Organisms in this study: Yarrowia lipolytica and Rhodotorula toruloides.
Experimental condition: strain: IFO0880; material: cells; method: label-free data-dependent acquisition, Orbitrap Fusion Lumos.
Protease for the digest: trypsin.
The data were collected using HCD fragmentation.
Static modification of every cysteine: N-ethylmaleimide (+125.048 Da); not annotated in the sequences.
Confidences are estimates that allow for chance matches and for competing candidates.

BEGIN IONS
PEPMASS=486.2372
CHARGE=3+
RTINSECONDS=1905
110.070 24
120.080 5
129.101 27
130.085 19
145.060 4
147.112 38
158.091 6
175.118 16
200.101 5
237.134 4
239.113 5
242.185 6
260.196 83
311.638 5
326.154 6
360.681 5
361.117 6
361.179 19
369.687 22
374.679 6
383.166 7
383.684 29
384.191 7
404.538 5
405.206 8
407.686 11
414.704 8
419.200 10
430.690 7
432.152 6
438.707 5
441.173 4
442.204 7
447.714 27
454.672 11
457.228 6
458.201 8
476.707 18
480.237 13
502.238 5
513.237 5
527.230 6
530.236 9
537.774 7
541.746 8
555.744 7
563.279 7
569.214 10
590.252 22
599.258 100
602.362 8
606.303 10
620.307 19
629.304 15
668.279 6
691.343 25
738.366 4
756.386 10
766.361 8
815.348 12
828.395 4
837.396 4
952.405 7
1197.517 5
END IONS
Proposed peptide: SGTHFVHAGMGDIK
Assignment confidence: 50%
Other candidates: SGTHFVHAGMGDLK - 50%
The sequence fits with Ile and with Leu.
Neutral mass: 1455.690 Da
Assigned peaks (top candidate): 110.070 (imm(H)), 120.080 (imm(F)), 129.101 (y1-H2O), 130.085 (y1-NH3), 145.060 (b2), 147.112 (y1), 237.134 (VH internal), 239.113 (TH internal), 242.185 (y2-H2O), 260.196 (y2), 361.117 (GMGD internal), 374.679 (b7-H2O++), 383.166 (b4), 383.684 (b7++), 404.538 (y11+++), 414.704 (y8++), 419.200 (b8++), 438.707 (b9-H2O++), 447.714 (b9++), 457.228 (y13+++), 480.237 (precursor-H2O+++), 502.238 (a5), 513.237 (b10++), 530.236 (b5), 537.774 (y10++), 541.746 (b11++), 563.279 (y5), 590.252 (b12-H2O++), 599.258 (b12++), 606.303 (y11++), 620.307 (y6), 629.304 (b6), 691.343 (y7), 738.366 (a7), 766.361 (b7), 828.395 (y8), 837.396 (b8), 1197.517 (b12)